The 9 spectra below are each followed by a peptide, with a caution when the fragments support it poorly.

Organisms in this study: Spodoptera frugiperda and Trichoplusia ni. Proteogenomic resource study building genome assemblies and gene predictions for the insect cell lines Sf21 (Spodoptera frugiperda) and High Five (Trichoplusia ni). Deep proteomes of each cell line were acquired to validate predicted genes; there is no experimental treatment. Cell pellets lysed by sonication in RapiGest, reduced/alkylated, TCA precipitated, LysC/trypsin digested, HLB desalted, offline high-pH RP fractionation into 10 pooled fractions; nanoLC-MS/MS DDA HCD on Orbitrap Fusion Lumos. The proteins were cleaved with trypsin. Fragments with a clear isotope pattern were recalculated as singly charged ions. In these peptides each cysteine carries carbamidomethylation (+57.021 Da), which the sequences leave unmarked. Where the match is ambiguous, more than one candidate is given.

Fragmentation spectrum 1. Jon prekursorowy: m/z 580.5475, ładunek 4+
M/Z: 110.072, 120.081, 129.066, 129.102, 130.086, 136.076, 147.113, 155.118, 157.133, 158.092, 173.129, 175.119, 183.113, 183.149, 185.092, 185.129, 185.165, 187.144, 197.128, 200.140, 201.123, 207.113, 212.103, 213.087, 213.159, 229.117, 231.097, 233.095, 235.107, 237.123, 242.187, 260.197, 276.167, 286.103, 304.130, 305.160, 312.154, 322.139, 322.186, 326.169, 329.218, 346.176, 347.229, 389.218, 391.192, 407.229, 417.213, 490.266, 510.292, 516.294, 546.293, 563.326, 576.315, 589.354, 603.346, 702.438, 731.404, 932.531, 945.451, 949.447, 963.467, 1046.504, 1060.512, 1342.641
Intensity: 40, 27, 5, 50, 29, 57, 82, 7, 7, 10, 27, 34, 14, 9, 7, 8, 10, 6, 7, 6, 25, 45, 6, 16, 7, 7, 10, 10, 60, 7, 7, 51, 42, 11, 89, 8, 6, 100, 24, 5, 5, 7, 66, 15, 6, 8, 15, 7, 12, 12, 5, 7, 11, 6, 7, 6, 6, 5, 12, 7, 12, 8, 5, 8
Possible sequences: {"EEHTVRPNPVSNVEQLVDTR": "strong, 90%"}
Modified residues: none | Matched intensity: 17% | Backbone bonds with an ion: 8 of 19
Ions assigned: imm H (110.072); y1-NH3 (158.092); y1 (175.119); a2 (231.097); y4-NH3 2+ (237.123); y2 (276.167); y3 (391.192); y4 (490.266); y5 (603.346); y6 (731.404); b8-H2O (945.451); b8 (963.467); b9 (1060.512); b12-H2O (1342.641)

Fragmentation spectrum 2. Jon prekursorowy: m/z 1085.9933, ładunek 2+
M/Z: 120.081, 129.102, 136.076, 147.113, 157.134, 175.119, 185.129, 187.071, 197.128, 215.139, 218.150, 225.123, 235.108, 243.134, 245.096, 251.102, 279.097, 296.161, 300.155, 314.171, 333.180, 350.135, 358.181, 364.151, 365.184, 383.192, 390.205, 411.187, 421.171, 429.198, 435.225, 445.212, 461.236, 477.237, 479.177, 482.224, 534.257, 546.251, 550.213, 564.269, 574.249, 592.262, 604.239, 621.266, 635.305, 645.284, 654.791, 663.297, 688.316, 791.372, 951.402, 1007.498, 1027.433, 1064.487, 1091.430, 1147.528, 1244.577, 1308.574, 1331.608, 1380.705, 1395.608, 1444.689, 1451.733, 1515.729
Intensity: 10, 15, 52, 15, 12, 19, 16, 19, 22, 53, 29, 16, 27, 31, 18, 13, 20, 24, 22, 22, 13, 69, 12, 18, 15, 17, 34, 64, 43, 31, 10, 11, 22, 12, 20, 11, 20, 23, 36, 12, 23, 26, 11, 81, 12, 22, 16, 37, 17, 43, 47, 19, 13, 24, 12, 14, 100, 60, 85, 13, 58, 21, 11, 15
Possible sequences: {"EIADYAISPM(ox)ICGICAGDAK": "very strong, 99%"}
Modified residues: oxidation on M10 | Matched intensity: 81% | Backbone bonds with an ion: 15 of 19
Ions assigned: y1-H2O (129.102); imm Y (136.076); y1 (147.113); int(IA-CO) (157.134); int(IA) (185.129); int(AD) (187.071); a2 (215.139); y2 (218.150); b2-H2O (225.123); int(YA) (235.108); b2 (243.134); int(PM(ox)) (245.096); int(DY-CO) (251.102); int(DY) (279.097); b3-H2O (296.161); int(IAD) (300.155); b3 (314.171); y3 (333.180); int(ADY) (350.135); int(PM(ox)I) (358.181); b4-H2O (411.187); int(ADYA) (421.171); b4 (429.198); int(YAIS) (435.225); int(ISPM(ox)) (445.212); y5 (461.236); a5 (564.269); b5-H2O (574.249); b5 (592.262); y6-NH3 (604.239); y6 (621.266); a6 (635.305); b6-H2O (645.284); y12 2+ (654.791); b6 (663.297); int(PM(ox)ICGI) (688.316); y8 (791.372); y9 (951.402); y10 (1064.487); y11-CH4SO (1147.528); y12-CH4SO (1244.577); y12 (1308.574); y13-CH4SO (1331.608); y13 (1395.608); y14-CH4SO (1444.689); y15-CH4SO (1515.729)

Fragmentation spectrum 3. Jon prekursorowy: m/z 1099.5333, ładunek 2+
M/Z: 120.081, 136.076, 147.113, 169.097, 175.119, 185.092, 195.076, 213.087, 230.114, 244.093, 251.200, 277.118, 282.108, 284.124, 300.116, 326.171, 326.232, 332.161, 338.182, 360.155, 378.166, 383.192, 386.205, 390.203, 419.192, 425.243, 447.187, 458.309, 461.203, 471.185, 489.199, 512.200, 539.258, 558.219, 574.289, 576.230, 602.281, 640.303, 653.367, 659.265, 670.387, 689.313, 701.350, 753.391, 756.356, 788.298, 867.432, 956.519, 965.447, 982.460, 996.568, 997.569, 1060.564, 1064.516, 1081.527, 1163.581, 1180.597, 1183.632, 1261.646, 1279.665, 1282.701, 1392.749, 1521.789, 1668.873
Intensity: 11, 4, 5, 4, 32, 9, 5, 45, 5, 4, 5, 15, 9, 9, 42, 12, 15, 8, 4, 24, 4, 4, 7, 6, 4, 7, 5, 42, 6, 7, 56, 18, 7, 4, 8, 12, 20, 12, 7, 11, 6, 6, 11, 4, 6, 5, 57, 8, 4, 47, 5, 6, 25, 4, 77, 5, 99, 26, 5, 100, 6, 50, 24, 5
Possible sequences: {"ETSPDFEIVVVDNLTNSYR": "very strong, 99%"}
Modified residues: none | Matched intensity: 73% | Backbone bonds with an ion: 13 of 18
Ions assigned: imm F (120.081); imm Y (136.076); y1 (175.119); int(SP) (185.092); b2-H2O (213.087); int(FE) (277.118); b3-H2O (300.116); y2 (338.182); int(PDF) (360.155); int(FEI) (390.203); int(SPDF) (447.187); int(PDFE) (489.199); b5-H2O (512.200); y4 (539.258); int(PDFEI) (602.281); y5 (640.303); b6-H2O (659.265); int(PDFEIV) (701.350); y6 (753.391); y7 (867.432); y8 (982.460); y9 (1081.527); y10-NH3 (1163.581); y10 (1180.597); y11-H2O (1261.646); y11 (1279.665); y12 (1392.749); y13 (1521.789); y14 (1668.873)

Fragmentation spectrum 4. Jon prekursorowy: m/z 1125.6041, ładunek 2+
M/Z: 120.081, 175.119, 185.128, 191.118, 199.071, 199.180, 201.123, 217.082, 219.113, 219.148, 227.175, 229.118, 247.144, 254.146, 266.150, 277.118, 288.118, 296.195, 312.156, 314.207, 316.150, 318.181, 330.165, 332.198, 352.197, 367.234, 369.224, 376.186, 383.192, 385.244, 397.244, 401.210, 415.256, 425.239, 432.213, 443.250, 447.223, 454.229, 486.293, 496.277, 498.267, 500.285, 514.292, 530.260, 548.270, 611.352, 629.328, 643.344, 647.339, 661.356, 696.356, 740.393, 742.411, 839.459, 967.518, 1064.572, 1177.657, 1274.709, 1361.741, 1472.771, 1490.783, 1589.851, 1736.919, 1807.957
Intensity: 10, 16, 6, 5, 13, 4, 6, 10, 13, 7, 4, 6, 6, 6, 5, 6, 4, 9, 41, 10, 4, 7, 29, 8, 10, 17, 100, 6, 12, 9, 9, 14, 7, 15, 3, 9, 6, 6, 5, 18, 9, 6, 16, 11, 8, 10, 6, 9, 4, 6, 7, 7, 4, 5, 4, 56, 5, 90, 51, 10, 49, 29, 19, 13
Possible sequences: {"ESLIAFVESPLPGAVEIEPPR": "very strong, 99%"}
Modified residues: none | Matched intensity: 87% | Backbone bonds with an ion: 17 of 20
Ions assigned: imm F (120.081); y1 (175.119); int(IA) (185.128); int(AF-CO) (191.118); b2-H2O (199.071); int(LI-CO) (199.180); int(SL) (201.123); b2 (217.082); int(AF) (219.113); int(FV-CO) (219.148); int(LI) (227.175); int(VE) (229.118); int(FV) (247.144); int(SLI-H2O) (296.195); b3-H2O (312.156); int(SLI) (314.207); int(VES) (316.150); int(AFV) (318.181); b3 (330.165); int(IAF) (332.198); y3-NH3 (352.197); y3 (369.224); int(FVE) (376.186); int(SLIA) (385.244); a4 (415.256); b4-H2O (425.239); b4 (443.250); int(AFVE) (447.223); int(PGAVE) (454.229); a5 (486.293); b5-H2O (496.277); y4 (498.267); b5 (514.292); y5 (611.352); b6-H2O (643.344); b6 (661.356); y6 (740.393); b7-H2O (742.411); y7 (839.459); y9 (967.518); y10 (1064.572); y11 (1177.657); y12 (1274.709); y13 (1361.741); y14-H2O (1472.771); y14 (1490.783); y15 (1589.851); y16 (1736.919); y17 (1807.957)

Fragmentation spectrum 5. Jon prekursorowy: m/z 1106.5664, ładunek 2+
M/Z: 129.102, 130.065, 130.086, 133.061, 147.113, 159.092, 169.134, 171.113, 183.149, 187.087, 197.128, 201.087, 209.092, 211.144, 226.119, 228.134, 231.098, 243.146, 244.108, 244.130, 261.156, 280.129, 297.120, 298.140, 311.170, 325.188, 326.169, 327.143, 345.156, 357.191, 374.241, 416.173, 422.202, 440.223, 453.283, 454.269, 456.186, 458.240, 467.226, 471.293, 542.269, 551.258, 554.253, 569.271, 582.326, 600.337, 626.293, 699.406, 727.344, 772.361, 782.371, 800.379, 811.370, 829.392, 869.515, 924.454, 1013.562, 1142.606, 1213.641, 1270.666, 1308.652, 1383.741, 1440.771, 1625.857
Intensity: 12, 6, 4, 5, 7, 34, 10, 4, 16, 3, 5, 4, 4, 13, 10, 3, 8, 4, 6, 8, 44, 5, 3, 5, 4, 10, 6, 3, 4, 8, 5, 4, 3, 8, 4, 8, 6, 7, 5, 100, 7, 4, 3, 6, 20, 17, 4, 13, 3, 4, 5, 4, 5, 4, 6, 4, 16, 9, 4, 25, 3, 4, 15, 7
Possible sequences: {"LGWTEGQGLGAEGSGIVEPINK": "very strong, 99%"}
Modified residues: none | Matched intensity: 81% | Backbone bonds with an ion: 17 of 21
Ions assigned: y1-H2O (129.102); y1-NH3 (130.086); y1 (147.113); imm W (159.092); b2 (171.113); int(PI-CO) (183.149); int(AE) (201.087); int(PI) (211.144); int(IN) (228.134); int(TE) (231.098); y2-H2O (243.146); int(GW) (244.108); y2-NH3 (244.130); y2 (261.156); int(PIN) (325.188); int(VEP) (326.169); int(GWT-H2O) (327.143); int(GWT) (345.156); b3 (357.191); y3 (374.241); y4-H2O (453.283); y4-NH3 (454.269); b4 (458.240); y4 (471.293); b5-H2O (569.271); y5-H2O (582.326); y5 (600.337); b6-H2O (626.293); y6 (699.406); b7 (772.361); b8-H2O (811.370); b8 (829.392); y8 (869.515); b9-H2O (924.454); y10 (1013.562); y11 (1142.606); y12 (1213.641); y13 (1270.666); y14 (1383.741); y15 (1440.771); y17 (1625.857)

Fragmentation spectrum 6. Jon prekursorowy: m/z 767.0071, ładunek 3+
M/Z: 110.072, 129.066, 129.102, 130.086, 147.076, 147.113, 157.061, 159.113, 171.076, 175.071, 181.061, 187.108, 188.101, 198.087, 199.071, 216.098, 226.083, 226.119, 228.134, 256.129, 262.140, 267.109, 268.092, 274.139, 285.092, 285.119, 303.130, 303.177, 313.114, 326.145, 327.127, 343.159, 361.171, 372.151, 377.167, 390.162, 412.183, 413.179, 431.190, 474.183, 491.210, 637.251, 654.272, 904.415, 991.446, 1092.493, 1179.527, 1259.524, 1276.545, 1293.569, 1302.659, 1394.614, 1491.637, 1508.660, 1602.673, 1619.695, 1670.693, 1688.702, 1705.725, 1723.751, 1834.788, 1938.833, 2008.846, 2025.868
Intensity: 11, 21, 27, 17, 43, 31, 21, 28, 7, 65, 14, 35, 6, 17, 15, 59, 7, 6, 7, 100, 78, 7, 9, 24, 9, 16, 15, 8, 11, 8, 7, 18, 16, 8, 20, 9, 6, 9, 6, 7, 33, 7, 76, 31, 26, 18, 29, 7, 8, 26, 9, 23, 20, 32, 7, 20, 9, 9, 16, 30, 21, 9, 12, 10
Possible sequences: {"SSVSSQSQNTNSTSHIYNDDK": "very strong, 99%"}
Modified residues: none | Matched intensity: 86% | Backbone bonds with an ion: 16 of 20
Ions assigned: imm H (110.072); y1-H2O (129.102); y1-NH3 (130.086); a2 (147.076); y1 (147.113); b2-H2O (157.061); int(SV-CO) (159.113); b2 (175.071); int(SV) (187.108); int(SQ-CO) (188.101); int(SQ-H2O) (198.087); int(SQ) (216.098); b3-H2O (256.129); y2 (262.140); b3 (274.139); int(SSQ-H2O) (285.119); int(SSQ) (303.130); int(TSH) (326.145); b4-H2O (343.159); b4 (361.171); y3 (377.167); int(SSQS) (390.162); int(STSH) (413.179); int(SQSQ) (431.190); y4-NH3 (474.183); y4 (491.210); y5-NH3 (637.251); y5 (654.272); y7 (904.415); y8 (991.446); y9 (1092.493); y10 (1179.527); y11-NH3 (1276.545); y11 (1293.569); y12 (1394.614); y13-NH3 (1491.637); y13 (1508.660); y14-NH3 (1619.695); y15-H2O (1705.725); y15 (1723.751); y16-NH3 (1834.788); y17 (1938.833); y18-NH3 (2008.846); y18 (2025.868)

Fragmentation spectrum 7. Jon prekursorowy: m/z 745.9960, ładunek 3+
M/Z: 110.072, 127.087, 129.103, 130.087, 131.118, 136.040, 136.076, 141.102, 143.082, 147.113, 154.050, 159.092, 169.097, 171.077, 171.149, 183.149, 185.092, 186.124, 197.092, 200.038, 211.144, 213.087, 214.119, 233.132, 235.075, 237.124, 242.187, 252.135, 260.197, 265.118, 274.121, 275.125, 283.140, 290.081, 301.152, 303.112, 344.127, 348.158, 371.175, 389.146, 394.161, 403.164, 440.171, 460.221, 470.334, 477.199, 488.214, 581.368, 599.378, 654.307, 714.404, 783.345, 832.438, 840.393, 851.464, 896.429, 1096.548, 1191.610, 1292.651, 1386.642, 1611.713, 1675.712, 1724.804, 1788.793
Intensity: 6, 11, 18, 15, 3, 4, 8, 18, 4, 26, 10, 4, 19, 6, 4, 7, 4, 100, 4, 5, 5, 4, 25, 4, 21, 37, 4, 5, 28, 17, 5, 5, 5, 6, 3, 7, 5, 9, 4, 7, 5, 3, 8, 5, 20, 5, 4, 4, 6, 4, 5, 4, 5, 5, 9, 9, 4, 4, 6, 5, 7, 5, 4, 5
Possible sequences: {"NVSM(ox)LCEMM(ox)QEHDEPILK": "weak, 60%", "NVSM(ox)LCEM(ox)MQEHDEPILK": "very weak, 35%"}
The fragments leave the site open.
Ions assigned for the first candidate: imm H (110.072); y1-H2O (129.103); y1-NH3 (130.087); y1 (147.113); int(PI-CO) (183.149); a2 (186.124); b2-NH3 (197.092); int(PI) (211.144); b2 (214.119); int(SM(ox)) (235.075); y2-H2O (242.187); y2 (260.197); int(LC) (274.121); b3-H2O (283.140); int(CE) (290.081); b3 (301.152); int(SM(ox)L) (348.158); int(LCE) (403.164); y4 (470.334); y5-H2O (581.368); y5 (599.378); y6 (714.404); y7 (851.464); y10-CH4SO (1191.610); y11 (1386.642); y13-CH4SO (1611.713); y13 (1675.712); y14-CH4SO (1724.804); y14 (1788.793)

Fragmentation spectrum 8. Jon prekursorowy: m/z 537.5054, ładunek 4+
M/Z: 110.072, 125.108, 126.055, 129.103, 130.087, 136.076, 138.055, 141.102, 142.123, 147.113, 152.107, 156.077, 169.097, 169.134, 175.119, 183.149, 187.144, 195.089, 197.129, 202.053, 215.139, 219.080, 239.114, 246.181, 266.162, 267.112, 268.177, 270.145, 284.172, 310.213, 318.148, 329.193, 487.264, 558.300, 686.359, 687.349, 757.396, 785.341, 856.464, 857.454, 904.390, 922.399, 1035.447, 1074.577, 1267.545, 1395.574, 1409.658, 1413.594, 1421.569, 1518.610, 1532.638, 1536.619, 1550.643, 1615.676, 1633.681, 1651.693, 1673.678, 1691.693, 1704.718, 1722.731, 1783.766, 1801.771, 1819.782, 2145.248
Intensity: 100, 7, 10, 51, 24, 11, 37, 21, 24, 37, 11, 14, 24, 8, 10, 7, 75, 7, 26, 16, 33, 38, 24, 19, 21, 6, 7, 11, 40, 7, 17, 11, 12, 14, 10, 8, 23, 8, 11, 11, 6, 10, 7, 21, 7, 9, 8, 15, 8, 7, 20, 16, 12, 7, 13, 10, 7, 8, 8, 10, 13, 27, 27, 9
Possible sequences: {"LTIPATHTSSSEHEQEDHK": "very strong, 99%"}
Modified residues: none | Matched intensity: 59% | Backbone bonds with an ion: 10 of 18
Ions assigned: imm H (110.072); y1-H2O (129.103); y1-NH3 (130.087); int(PA-CO) (141.102); y1 (147.113); int(PA) (169.097); a2 (187.144); b2-H2O (197.129); b2 (215.139); int(TH) (239.114); y2-H2O (266.162); int(PAT) (270.145); y2 (284.172); b3-H2O (310.213); y6 (785.341); y7-H2O (904.390); y7 (922.399); y12-H2O (1395.574); y12 (1413.594); y13-H2O (1532.638); y13 (1550.643); y14-H2O (1633.681); y14 (1651.693); y15-H2O (1704.718); y15 (1722.731); y16-H2O (1801.771); y16 (1819.782)

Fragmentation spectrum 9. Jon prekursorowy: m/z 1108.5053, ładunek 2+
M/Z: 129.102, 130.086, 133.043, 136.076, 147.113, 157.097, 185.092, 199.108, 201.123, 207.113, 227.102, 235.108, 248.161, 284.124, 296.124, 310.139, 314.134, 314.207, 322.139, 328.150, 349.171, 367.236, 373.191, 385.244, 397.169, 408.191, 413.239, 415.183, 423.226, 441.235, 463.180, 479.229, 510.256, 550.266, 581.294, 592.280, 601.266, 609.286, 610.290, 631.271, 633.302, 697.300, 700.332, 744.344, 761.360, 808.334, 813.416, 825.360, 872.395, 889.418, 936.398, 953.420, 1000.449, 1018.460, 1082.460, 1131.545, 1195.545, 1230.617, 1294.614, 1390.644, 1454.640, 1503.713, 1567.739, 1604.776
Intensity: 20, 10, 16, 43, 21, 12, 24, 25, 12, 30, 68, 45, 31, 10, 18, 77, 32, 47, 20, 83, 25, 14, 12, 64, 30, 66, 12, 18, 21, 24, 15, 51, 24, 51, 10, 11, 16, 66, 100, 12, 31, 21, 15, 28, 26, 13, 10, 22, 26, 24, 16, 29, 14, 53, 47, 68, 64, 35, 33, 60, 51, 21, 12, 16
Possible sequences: {"YASPETLCVLEQQM(ox)AACTK": "very strong, 99%"}
Modified residues: oxidation on M14 | Matched intensity: 66% | Backbone bonds with an ion: 15 of 18
Ions assigned: y1-H2O (129.102); y1-NH3 (130.086); imm C(cam) (133.043); imm Y (136.076); y1 (147.113); a2 (207.113); b2 (235.108); y2 (248.161); int(SPE-H2O) (296.124); int(PET-H2O) (310.139); int(SPE) (314.134); b3 (322.139); int(PET) (328.150); int(LCV) (373.191); y3 (408.191); int(SPET) (415.183); int(PETL) (441.235); y4 (479.229); y5 (550.266); int(PETLC) (601.266); b6-H2O (631.271); y6-CH4SO (633.302); y6 (697.300); int(PETLCV) (700.332); y7-CH4SO (761.360); y7-NH3 (808.334); y7 (825.360); y8-CH4SO (889.418); y8-NH3 (936.398); y8 (953.420); y18-NH3 2+ (1018.460); y9 (1082.460); y10-CH4SO (1131.545); y10 (1195.545); y11-CH4SO (1230.617); y11 (1294.614); y12-CH4SO (1390.644); y12 (1454.640); y13 (1567.739); y14-CH4SO (1604.776)